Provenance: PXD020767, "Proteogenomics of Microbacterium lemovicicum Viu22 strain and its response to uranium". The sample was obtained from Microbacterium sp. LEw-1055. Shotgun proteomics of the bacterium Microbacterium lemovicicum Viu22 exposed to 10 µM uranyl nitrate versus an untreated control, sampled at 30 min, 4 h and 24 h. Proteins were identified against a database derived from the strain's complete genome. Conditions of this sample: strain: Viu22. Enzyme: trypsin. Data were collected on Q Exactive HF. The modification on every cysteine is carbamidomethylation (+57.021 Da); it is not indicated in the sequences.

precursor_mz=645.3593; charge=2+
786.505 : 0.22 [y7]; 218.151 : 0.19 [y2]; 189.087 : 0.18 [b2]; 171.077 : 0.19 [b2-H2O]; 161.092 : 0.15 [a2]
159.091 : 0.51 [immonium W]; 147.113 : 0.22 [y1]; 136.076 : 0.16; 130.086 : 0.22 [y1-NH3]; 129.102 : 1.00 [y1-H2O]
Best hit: TSEWVLKDLAK
Assignment confidence: probable
PTMs: none; Mass error: +1.0 ppm; Intensity explained: 95%; Bond coverage: 4 of 10; Observed mass: 1288.704 Da